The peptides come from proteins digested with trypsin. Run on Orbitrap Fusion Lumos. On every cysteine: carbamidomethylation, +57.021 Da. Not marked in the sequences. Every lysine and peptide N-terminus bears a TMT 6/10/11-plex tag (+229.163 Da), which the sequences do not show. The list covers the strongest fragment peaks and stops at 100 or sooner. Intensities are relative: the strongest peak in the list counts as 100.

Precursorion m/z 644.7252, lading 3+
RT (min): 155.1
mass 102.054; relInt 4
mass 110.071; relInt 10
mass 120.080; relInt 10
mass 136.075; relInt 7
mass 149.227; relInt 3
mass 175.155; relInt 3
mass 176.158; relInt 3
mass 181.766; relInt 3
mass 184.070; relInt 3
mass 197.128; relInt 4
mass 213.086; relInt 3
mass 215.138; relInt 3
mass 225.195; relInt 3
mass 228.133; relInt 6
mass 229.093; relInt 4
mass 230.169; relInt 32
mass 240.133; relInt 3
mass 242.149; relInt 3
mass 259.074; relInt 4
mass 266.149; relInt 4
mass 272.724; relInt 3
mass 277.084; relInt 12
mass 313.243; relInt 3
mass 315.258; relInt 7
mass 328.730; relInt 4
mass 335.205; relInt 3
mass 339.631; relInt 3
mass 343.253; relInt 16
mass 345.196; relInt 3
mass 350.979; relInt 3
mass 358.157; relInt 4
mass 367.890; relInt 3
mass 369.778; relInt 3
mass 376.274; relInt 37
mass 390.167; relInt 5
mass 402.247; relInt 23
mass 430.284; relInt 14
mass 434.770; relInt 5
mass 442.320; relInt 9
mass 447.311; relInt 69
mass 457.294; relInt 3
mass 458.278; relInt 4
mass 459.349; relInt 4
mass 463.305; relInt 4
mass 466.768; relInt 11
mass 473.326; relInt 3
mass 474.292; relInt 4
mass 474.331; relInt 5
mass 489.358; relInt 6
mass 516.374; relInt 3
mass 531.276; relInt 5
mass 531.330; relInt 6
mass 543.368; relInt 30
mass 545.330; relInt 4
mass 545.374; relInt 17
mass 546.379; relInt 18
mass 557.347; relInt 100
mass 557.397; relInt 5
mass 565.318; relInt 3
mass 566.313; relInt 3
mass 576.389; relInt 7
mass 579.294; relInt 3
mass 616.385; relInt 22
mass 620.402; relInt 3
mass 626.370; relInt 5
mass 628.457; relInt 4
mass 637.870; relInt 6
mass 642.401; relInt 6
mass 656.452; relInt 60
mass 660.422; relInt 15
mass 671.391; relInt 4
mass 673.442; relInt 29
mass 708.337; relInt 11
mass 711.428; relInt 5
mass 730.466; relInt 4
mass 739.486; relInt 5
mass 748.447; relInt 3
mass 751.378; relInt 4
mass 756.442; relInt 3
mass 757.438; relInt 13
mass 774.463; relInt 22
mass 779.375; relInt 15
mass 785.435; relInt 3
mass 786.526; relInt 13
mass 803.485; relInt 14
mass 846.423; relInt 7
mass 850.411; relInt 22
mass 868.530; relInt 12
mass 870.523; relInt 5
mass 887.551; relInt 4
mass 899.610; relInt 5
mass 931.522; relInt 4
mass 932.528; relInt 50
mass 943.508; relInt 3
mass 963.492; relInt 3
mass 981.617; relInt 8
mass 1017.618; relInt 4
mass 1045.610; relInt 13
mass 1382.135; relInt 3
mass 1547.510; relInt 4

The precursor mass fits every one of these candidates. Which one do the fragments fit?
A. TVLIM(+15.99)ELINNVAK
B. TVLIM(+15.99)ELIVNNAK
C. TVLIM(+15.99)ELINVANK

TVLIM(+15.99)ELINNVAK, option A. b and y ions matched to peaks: 12 for A, 10 for B and 10 for C.

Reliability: confident
Fragment ions:
| m/z | ion |
|---|---|
| 102.054 | E immonium |
| 230.169 | intact tag |
| 376.274 | y1 |
| 390.167 | int(IM(+15.99)E) |
| 430.284 | b2 |
| 447.311 | y2 |
| 543.368 | b3 |
| 546.379 | y3 |
| 628.457 | a4 |
| 656.452 | b4 |
| 660.422 | y4 |
| 739.486 | b5-CH4SO |
| 757.438 | y5-NH3 |
| 774.463 | y5 |
| 803.485 | b5 |
| 868.530 | b6-CH4SO |
| 870.523 | y6-NH3 |
| 887.551 | y6 |
| 932.528 | b6 |
| 981.617 | b7-CH4SO |
| 1017.618 | a7 |
| 1045.610 | b7 |